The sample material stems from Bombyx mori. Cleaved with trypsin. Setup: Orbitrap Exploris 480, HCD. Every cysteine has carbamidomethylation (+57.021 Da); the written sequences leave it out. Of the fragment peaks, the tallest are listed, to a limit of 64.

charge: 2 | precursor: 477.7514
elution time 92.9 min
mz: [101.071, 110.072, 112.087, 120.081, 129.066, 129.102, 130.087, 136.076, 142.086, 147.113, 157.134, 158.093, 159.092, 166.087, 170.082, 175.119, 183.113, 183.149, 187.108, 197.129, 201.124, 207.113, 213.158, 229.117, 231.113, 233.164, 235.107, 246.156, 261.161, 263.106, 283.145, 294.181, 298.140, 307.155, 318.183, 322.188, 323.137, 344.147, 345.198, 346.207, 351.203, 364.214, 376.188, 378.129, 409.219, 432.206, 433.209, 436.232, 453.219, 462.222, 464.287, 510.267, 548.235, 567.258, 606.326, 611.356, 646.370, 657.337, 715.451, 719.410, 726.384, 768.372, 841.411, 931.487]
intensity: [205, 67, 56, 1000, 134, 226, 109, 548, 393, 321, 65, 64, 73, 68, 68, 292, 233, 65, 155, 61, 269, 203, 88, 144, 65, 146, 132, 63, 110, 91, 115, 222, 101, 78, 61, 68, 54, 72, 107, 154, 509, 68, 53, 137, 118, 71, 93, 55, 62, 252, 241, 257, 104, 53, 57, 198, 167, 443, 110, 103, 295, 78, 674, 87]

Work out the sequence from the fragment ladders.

The precursor ion at m/z 477.7514 carries charge 2+, so its neutral mass is 953.488 Da.

The y series goes from the C-terminus, and its starting value is water plus a proton (19.018):
y1 147.113: +128.095 = K
y2 294.181: +147.068 = F
y3 351.203: +57.022 = G
y4 464.287: +113.084 = L/I
y5 611.356: +147.069 = F
y6 726.384: +115.028 = D
y7 841.411: +115.027 = D
Gap from the last y ion to MH+: 113.08 = L/I

In the b series, reading runs from the N-terminus and begins at a proton (1.007):
b2 229.117: +228.110 = a gap, perhaps D + L/I, or E + V, or M + P
b3 344.147: +115.030 = D

The assignment is LDDFLGFK, and calculation gives its mass as 953.486 Da. Telling L from I takes more than these masses.

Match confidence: 99%
Interpreted peaks: [(147.113, "y1"), (294.181, "y2"), (351.203, "y3"), (464.287, "y4"), (611.356, "y5"), (726.384, "y6"), (841.411, "y7"), (229.117, "b2"), (344.147, "b3"), (129.102, "y1-H2O"), (130.087, "y1-NH3"), (201.124, "a2"), (318.183, "int. FLG"), (376.188, "int. DFL"), (378.129, "int. DDF"), (433.209, "int. DFLG"), (120.081, "immonium F")]